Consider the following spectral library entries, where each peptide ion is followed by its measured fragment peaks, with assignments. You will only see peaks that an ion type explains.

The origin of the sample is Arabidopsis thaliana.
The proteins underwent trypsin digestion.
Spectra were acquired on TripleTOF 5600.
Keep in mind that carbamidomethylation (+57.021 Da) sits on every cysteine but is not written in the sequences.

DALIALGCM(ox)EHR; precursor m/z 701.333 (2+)
175.120	0.095 y1
300.152	1.000 b3
312.173	0.124 y2
413.241	0.211 b4
484.278	0.343 b5
524.260	0.168 y4-CH4SO
551.767	0.152 y9++
741.307	0.390 y6-CH4SO
748.286	0.152 y5
805.304	0.622 y6
854.392	0.240 y7-CH4SO
918.392	0.468 y7
989.431	0.953 y8
1038.518	0.181 y9-CH4SO
1102.525	0.267 y9
How sure: 99%

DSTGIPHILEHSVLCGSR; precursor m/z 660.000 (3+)
110.070	0.229 Imm-H
133.042	0.086 Imm-C(cam)
235.119	0.902 int PH
343.123	0.514 b4-H2O
361.136	0.171 b4
458.234	0.086 y8++
474.220	0.205 b5
479.199	0.186 y4
592.288	0.329 y5
635.831	0.214 y11++
653.987	0.129 precursor-H2O+++
691.355	0.171 y6
752.892	1.000 y13++
778.385	0.386 y7
837.951	0.129 y15++
888.476	0.129 y16++
915.430	0.231 y8
1044.486	0.314 y9
1157.576	0.715 y10
1252.651	0.129 y11-H2O
1270.650	0.168 y11
How sure: 99%

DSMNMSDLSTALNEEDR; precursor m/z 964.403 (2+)
316.097	0.107 b3-H2O
334.109	0.071 b3
419.182	0.107 y3
448.153	0.107 b4
562.173	0.100 b5-NH3
579.196	0.155 b5
662.270	0.228 y5
775.355	0.381 y6
846.400	0.500 y7
894.324	0.179 b8
947.428	0.512 y8
955.397	0.193 precursor-H2O++
955.909	0.262 precursor-NH3++
1034.472	1.000 y9
1147.556	0.298 y10
1262.580	0.417 y11
1331.633	0.090 y12-H2O
1349.619	0.642 y12
1480.675	0.276 y13
1594.707	0.193 y14
How sure: 99%